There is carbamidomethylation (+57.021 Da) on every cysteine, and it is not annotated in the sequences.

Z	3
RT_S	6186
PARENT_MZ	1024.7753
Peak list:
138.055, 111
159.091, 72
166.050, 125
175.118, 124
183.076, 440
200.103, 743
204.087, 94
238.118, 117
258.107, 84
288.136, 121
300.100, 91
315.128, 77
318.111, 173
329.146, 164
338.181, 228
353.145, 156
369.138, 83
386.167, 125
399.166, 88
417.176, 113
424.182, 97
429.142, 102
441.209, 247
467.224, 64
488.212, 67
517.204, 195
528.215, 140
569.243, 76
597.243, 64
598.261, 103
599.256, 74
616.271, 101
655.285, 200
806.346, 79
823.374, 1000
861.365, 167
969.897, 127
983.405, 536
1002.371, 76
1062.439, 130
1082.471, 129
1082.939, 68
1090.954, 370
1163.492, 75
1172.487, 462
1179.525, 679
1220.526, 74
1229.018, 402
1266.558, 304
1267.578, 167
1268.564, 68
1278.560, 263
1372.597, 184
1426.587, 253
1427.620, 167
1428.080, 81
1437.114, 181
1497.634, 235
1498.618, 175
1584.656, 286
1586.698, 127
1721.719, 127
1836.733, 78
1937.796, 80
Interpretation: AQEGMVLYGWTDHSACSPVCPAGMEYR, probability 0.99
Chemical formula: C131H194N36O42S4; Cleavages seen: 24 of 26; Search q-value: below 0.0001; From protein: von Willebrand factor (VWF, P04275); Location: 276-302; Species: Homo sapiens; Order not shown by the fragments: A1-Q2, P21-A22
Peak identities: 175.118 = y1+ | 338.181 = y2+ | 467.224 = y3+ | 598.261 = y4+ | 655.285 = y5+ | 823.374 = y7+ | 983.405 = y8+ | 1082.471 = y9+ | 1179.525 = y10+ | 1266.558 = y11+ | 1426.587 = y12+ | 1497.634 = y13+ | 1584.656 = y14+ | 1721.719 = y15+ | 861.365 = y15++ | 1836.733 = y16+ | 1937.796 = y17+ | 1062.439 = y18++ | 1090.954 = y19++ | 1172.487 = y20++ | 1229.018 = y21++ | 1278.560 = y22++ | 1372.597 = y24++ | 1437.114 = y25++ | 200.103 = b2+ | 329.146 = b3+ | 386.167 = b4+ | 517.204 = b5+ | 616.271 = b6+ | 806.346 = y7-NH3+ | 1163.492 = y20-H2O++ | 1220.526 = y21-NH3++ | 1428.080 = y25-H2O++ | 183.076 = b2-NH3+ | 369.138 = b4-NH3+ | 599.256 = b6-NH3+ | 258.107 = internal QE | 288.136 = internal GMV | 300.100 = internal EGM-H2O | 315.128 = internal QEG | 318.111 = internal EGM | 417.176 = internal EGMV | 159.091 = imm. W

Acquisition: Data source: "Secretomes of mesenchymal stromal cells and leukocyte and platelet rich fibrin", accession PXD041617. Sample species: Homo sapiens. Experimental condition: material: L-PRF conditioned medium; extract: conditioned medium, 3 kDa ultrafiltration. Proteolysis: trypsin. How were the spectra acquired? On LTQ Orbitrap Elite, using HCD.